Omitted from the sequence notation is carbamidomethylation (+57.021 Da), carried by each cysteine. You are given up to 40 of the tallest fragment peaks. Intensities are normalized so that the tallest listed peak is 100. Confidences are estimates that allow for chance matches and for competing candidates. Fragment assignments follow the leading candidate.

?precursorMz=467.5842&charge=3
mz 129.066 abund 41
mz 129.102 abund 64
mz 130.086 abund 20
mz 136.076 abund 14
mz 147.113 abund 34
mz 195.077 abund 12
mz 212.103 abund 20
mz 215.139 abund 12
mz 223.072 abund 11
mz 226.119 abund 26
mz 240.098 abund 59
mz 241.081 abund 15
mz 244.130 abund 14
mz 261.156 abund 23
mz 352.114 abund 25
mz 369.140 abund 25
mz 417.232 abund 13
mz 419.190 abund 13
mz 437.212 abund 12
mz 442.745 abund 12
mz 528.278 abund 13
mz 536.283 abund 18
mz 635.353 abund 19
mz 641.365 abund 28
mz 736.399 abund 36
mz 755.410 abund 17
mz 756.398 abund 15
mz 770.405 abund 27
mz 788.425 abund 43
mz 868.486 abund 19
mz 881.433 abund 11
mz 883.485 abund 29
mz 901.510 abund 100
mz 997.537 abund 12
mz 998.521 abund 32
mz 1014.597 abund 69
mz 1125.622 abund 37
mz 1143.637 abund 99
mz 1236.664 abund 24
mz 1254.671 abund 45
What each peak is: y(7) at 901.510 | y(9) at 1143.637 | y(8) at 1014.597 | y(1)-H2O at 129.102 | b(2)-H2O at 240.098 | y(10)-NH3 at 1254.671 | y(6) at 788.425 | y(9)-H2O at 1125.622 | y(1) at 147.113 | b(3)-H2O at 369.140 | y(2) at 261.156 | y(1)-NH3 at 130.086 | b(2)-NH3 at 241.081 | y(2)-NH3 at 244.130 | LREE internal at 528.278 | y(7)-NH3++ at 442.745 | b(7)-NH3 at 881.433
Sequence: EQELLREELNK, 99%
Modified residues: none | Chemical formula: C59H101N17O22 | Theoretical neutral mass: 1399.7307 Da | Intensity explained: 59% | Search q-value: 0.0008 | Stretches of unproven order: E1-Q2, R6-L9

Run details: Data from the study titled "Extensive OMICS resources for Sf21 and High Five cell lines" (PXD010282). Species in the dataset: Spodoptera frugiperda and Trichoplusia ni. Sample details: strain: High Five; material: cells; extract: tryptic peptides, high pH reversed-phase prefractionated; method: MaxQuant Andromeda peak list, HCD FTMS. Proteolysis was carried out with trypsin. Peaks come from MaxQuant's processed lists, in which most multiply charged fragments are given as 1+.